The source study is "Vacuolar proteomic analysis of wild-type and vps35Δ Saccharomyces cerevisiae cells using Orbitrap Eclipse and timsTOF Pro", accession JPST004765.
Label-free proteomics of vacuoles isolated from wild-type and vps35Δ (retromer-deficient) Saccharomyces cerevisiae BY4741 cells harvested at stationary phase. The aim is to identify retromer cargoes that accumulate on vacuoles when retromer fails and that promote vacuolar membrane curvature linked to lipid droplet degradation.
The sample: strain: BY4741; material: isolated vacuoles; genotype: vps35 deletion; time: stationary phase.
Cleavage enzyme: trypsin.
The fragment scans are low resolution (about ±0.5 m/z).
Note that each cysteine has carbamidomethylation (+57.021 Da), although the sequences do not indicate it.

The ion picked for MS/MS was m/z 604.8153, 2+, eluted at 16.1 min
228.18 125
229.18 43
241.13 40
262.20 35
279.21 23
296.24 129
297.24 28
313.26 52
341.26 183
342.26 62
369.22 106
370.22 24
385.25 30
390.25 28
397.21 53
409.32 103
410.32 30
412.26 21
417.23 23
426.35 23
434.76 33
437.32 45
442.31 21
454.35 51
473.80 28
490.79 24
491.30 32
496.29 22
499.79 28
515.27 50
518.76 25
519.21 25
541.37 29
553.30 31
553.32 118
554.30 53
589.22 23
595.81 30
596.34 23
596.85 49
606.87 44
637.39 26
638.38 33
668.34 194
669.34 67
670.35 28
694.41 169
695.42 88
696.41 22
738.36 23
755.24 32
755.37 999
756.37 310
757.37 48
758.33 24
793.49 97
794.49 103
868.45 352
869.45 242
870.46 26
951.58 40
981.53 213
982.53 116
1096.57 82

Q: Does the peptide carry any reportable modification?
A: No.

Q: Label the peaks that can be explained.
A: [(262.20, "y2 +SR"), (390.25, "y3 +Q"), (553.32, "y4 +Y"), (668.34, "y5 +D"), (755.37, "y6 +S"), (868.45, "y7 +L"), (434.76, "y7²⁺"), (981.53, "y8 +L"), (491.30, "y8²⁺"), (228.18, "b2 +IN"), (341.26, "b3 +L"), (454.35, "b4 +L"), (541.37, "b5 +S"), (738.36, "y6-NH3"), (369.22, "y6-H2O²⁺"), (437.32, "b4-NH3"), (638.38, "b6-H2O"), (313.26, "a3"), (426.35, "a4"), (595.81, "p-H2O²⁺"), (554.30, "y4 isotope"), (669.34, "y5 isotope"), (756.37, "y6 isotope"), (869.45, "y7 isotope"), (982.53, "y8 isotope")]

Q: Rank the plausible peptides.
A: INLLSDYQSR, probability 0.99

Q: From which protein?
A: Uncharacterized protein YML020W (YML020W, Q03722), residues 281 to 290.